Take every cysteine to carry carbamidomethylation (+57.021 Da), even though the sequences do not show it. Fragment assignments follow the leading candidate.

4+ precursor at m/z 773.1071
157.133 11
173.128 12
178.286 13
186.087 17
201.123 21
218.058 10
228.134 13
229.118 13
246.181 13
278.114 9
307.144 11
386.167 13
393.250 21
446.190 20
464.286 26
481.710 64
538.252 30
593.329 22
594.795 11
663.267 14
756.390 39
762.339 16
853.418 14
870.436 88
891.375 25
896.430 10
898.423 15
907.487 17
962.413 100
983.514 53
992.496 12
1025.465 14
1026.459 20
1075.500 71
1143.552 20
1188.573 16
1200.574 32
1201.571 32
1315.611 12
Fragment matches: 246.181 y2 +VK | 393.250 y3 +F | 464.286 y4 +A | 593.329 y5 +E | 756.390 y6 +Y | 870.436 y7 +N | 983.514 y8 +I | 1143.552 y9 +C | 1200.574 y10 +G | 663.267 b5 | 762.339 b6 +V | 891.375 b7 +E | 446.190 b7 2+ | 962.413 b8 +A | 481.710 b8 2+ | 1075.500 b9 +L | 538.252 b9 2+ | 1188.573 b10 +L | 594.795 b10 2+ | 853.418 y7-NH3 | 186.087 internal GQ | 201.123 internal EV-CO | 218.058 internal GC | 228.134 internal IN | 229.118 internal EV | 278.114 internal NY | 386.167 internal AGQE | 1201.571 y10 isotope
Plausible peptides:
#1 M(ox)KEEEVEALLAGQEDSNGCINYEAFVK | 0.99
Calculated mass: 3088.4005 Da | Matched intensity: 85% | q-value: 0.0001 | Protein: Myosin light chain 1/3, skeletal muscle isoform (Myl1, P05977) | Protein positions: 157-183 | Taxon: Mus musculus | Observed mass: 3088.399 Da | Residues whose order the peaks leave open: M1-E5, A11-N17, V26-K27

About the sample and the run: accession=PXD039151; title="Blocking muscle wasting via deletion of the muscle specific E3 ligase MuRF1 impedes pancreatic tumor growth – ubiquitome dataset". The sample originates from Mus musculus. The study asks whether the muscle-specific E3 ubiquitin ligase MuRF1 is required for muscle wasting caused by pancreatic cancer. Wild-type and MuRF1 knockout mice received orthotopic KPC pancreatic tumor cells or saline (sham), and tibialis anterior muscles were collected over tumor progression. This dataset covers the ubiquitinome, measured on pooled muscle samples per group. Sample details: material: tibialis anterior muscle (pooled); extract: diGly (K-ε-GG) ubiquitin remnant peptide enrichment. Protein cleavage by trypsin. Measured on Orbitrap Fusion Lumos (HCD).